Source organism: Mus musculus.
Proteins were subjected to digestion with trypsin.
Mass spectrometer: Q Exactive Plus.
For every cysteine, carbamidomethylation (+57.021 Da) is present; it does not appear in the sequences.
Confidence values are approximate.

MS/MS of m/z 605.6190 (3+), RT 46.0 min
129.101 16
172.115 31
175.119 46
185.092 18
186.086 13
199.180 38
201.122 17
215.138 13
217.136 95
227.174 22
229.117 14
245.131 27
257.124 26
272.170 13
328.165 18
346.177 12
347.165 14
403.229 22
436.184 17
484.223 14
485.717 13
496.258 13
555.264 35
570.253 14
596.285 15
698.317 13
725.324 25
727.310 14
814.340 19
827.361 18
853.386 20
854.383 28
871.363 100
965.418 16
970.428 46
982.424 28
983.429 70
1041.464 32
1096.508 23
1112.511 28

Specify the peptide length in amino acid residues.
Peptide length = 19 residues.

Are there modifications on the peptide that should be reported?
None to report.

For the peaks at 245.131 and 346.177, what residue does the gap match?
The spacing of 101.046 matches threonine (T), whose residue mass is 101.048.

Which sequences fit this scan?
MLTTAGQAAVGSGDAHGDR
Conf.: secure

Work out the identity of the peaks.
ion	m/z
y1	175.119
internal GQ	186.086
internal LT	215.138
a2	217.136
b2	245.131
internal AGQ	257.124
b3-H2O	328.165
b3	346.177
y3	347.165
y9 2+	436.184
y4	484.223
y10 2+	485.717
y5	555.264
y7	727.310
y8	814.340
y9	871.363
y10	970.428
y11	1041.464
y12	1112.511

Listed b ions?
b2 and b3.